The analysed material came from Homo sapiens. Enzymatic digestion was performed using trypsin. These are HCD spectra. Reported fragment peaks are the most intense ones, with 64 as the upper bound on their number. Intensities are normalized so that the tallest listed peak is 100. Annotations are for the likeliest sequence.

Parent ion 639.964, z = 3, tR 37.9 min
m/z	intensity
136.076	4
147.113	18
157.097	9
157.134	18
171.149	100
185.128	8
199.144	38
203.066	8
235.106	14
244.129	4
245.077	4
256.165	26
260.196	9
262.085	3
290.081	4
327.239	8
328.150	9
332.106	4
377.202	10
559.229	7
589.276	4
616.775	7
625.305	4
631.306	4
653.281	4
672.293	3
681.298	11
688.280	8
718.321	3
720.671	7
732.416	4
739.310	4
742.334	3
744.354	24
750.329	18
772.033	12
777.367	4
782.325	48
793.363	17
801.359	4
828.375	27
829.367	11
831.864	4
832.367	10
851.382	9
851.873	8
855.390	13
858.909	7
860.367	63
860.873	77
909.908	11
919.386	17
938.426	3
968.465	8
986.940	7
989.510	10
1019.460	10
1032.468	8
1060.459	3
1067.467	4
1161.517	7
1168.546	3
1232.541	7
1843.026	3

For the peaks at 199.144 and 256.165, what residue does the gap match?
That is a gap of 57.021, so it matches glycine (G) (residue mass 57.021).

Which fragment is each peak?
147.113 → y1 +K
377.202 → y3 +TE
653.281 → y5 +M(+15.99)E
782.325 → y6 +E
919.386 → y7 +H
1032.468 → y8 +L
1161.517 → y9 +E
1232.541 → y10 +A
616.775 → y10++
681.298 → y11++ +E
831.864 → y14++ +VSD
860.367 → y15++ +G
909.908 → y16++ +V
199.144 → b2 +VV
256.165 → b3 +G
718.321 → y6-CH4SO
968.465 → y8-CH4SO
1168.546 → y10-CH4SO
672.293 → y11-H2O++
828.375 → y15-CH4SO++
171.149 → a2
157.097 → VG internal
203.066 → SD internal
244.129 → GVS internal
245.077 → DE internal
332.106 → SDE internal
860.873 → y15++ isotope

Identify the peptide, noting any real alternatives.
VVGVSDEAELHEM(+15.99)ETEK (confident)

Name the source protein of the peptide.
Histone-lysine N-methyltransferase 2D (KMT2D, O14686), residues 1061 to 1077.

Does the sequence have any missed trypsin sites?
None present.

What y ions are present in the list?
y1, y3, y5, y6, y7, y8, y9, y10, y11, y14, y15 and y16.

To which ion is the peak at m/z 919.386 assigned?
m/z 919.386 = y7; the last 7 residues (HEMETEK), charge 1+.